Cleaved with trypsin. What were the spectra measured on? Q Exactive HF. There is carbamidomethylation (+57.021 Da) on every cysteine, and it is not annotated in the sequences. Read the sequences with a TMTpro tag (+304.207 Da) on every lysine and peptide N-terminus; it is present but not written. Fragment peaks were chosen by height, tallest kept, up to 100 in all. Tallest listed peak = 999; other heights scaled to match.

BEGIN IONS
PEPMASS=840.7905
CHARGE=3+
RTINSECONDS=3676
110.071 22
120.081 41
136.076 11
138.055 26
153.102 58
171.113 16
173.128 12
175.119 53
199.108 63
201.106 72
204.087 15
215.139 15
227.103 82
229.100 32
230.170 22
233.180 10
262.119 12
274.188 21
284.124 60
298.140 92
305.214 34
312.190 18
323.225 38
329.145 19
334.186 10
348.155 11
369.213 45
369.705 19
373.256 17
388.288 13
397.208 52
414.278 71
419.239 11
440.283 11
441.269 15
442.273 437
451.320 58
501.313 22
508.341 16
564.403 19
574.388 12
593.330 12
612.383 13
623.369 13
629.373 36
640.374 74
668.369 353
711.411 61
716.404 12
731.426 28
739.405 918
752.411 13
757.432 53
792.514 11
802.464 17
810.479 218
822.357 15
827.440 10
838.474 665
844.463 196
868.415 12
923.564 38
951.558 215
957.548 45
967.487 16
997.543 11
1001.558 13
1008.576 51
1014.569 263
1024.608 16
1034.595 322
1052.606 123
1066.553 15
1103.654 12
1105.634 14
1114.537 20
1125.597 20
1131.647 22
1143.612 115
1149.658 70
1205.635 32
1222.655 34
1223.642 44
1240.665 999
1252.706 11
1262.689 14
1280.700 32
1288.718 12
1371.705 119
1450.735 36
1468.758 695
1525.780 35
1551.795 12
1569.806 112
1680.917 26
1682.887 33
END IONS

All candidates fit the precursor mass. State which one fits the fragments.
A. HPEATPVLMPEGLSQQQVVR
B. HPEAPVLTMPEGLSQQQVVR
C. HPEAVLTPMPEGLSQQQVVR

Best fit: C

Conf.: firm
Ion assignments: {"imm(H)": 110.071, "int. AV": 171.113, "y1": 175.119, "int. TP": 199.108, "int. PM-CO": 201.106, "int. LT": 215.139, "int. PE": 227.103, "int. PM": 229.100, "y2": 274.188, "int. PEG": 284.124, "int. PEA": 298.140, "intact tag": 305.214, "int. LTP": 312.190, "y3": 373.256, "int. PEAV": 397.208, "a1": 414.278, "b1": 442.273, "y4": 501.313, "y5": 629.373, "a3": 640.374, "b3": 668.369, "a4": 711.411, "b4": 739.405, "y6": 757.432, "a5": 810.479, "y7-NH3": 827.440, "b5": 838.474, "y7": 844.463, "a6": 923.564, "b6": 951.558, "y8": 957.548, "y9-NH3": 997.543, "y9": 1014.569, "a7": 1024.608, "b7-H2O": 1034.595, "b7": 1052.606, "y10-H2O": 1125.597, "b8-H2O": 1131.647, "y10": 1143.612, "b8": 1149.658, "y11-H2O": 1222.655, "y11-NH3": 1223.642, "y11": 1240.665, "a9": 1252.706, "b9-H2O": 1262.689, "b9": 1280.700, "y12": 1371.705, "y13-H2O": 1450.735, "y13": 1468.758, "y14-H2O": 1551.795, "y14": 1569.806, "y15": 1682.887}